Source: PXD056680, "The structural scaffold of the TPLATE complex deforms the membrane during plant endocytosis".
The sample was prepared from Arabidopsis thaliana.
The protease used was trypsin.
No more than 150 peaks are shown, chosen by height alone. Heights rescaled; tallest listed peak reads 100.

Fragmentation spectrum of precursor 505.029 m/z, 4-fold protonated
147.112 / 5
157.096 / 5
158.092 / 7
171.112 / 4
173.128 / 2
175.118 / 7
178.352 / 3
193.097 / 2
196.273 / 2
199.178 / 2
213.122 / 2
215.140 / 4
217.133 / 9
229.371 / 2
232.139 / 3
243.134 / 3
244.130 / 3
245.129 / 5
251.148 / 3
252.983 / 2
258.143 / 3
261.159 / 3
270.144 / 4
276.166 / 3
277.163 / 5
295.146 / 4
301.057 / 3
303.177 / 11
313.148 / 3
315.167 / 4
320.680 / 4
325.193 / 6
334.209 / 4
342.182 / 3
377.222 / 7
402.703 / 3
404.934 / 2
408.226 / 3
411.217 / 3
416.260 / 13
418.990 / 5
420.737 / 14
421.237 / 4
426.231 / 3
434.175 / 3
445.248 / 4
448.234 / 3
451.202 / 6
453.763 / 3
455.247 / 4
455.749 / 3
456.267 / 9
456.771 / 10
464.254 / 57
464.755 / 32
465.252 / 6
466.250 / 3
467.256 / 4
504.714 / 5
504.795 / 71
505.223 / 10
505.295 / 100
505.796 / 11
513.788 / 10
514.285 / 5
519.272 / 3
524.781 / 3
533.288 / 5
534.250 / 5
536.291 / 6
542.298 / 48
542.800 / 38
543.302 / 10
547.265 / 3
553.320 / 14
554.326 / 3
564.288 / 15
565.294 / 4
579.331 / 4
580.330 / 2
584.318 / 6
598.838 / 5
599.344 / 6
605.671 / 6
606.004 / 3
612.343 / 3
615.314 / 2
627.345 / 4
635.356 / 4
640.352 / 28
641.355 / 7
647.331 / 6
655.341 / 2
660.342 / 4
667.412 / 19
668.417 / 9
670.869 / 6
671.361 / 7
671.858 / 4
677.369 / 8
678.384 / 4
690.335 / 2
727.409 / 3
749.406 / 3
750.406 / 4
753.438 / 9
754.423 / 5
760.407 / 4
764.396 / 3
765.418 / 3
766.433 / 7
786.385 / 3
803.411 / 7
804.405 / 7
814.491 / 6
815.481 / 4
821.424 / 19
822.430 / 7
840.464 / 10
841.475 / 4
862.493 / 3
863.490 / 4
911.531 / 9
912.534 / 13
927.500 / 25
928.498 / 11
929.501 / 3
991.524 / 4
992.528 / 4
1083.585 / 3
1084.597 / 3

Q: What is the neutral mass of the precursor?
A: 2016.087 Da, found by subtracting 1.00728 from the m/z and multiplying the difference by 4.

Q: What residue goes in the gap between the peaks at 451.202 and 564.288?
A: The difference is 113.086, which corresponds to leucine or isoleucine (L/I), residue mass 113.084.

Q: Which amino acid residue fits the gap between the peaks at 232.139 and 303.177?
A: They sit 71.038 apart, and that matches alanine (A) (residue mass 71.037).

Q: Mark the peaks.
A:
m/z 157.096: int. GV
m/z 158.092: a2
m/z 171.112: int. GL
m/z 175.118: y1
m/z 232.139: y2
m/z 244.130: int. GVS
m/z 251.148: int. HL
m/z 258.143: int. LSG
m/z 277.163: y5^2+
m/z 303.177: y3
m/z 315.167: int. SGLG
m/z 320.680: y6^2+
m/z 377.222: y7^2+
m/z 402.703: b8-NH3^2+
m/z 411.217: b8^2+
m/z 416.260: y4
m/z 420.737: y8^2+
m/z 421.237: y8^2+ iso1
m/z 434.175: b4-NH3
m/z 451.202: b4
m/z 455.247: y9-H2O^2+
m/z 455.749: y9-H2O^2+ iso1
m/z 464.254: y9^2+
m/z 464.755: y9^2+ iso1
m/z 465.252: y9^2+ iso2
m/z 513.788: y10^2+
m/z 514.285: y10^2+ iso1
m/z 533.288: y11-H2O^2+
m/z 536.291: y5-NH3
m/z 542.298: y11^2+
m/z 542.800: y11^2+ iso1
m/z 543.302: y11^2+ iso2
m/z 547.265: b5-NH3
m/z 553.320: y5
m/z 554.326: y5 iso1
m/z 564.288: b5
m/z 565.294: b5 iso1
m/z 598.838: y12^2+
m/z 599.344: y12^2+ iso1
m/z 627.345: y13^2+
m/z 640.352: y6
m/z 641.355: y6 iso1
m/z 660.342: b6-NH3
m/z 670.869: y14^2+
m/z 677.369: b6
m/z 727.409: y15^2+
m/z 753.438: y7
m/z 764.396: b7
m/z 803.411: b8-H2O
m/z 821.424: b8
m/z 822.430: b8 iso1
m/z 840.464: y8
m/z 841.475: y8 iso1
m/z 927.500: y9
m/z 928.498: y9 iso1
m/z 929.501: y9 iso2
m/z 991.524: b10
m/z 992.528: b10 iso1
m/z 1083.585: y11
m/z 1084.597: y11 iso1

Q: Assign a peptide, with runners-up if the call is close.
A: NAQHLLSGLGVSSLSHIAGR (0.99)

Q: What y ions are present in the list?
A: y1, y2, y3, y4, y5, y6, y7, y8, y9, y10, y11, y12, y13, y14 and y15.

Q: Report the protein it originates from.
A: Ubiquitin-like domain-containing protein (Q9FH07), residues 332 to 351; number of other genes with the same peptide: 4.

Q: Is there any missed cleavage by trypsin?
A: No missed sites.

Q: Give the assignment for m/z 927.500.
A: m/z: 927.500 | Ion: y9 | Description: the last 9 residues (SSLSHIAGR), charge 1+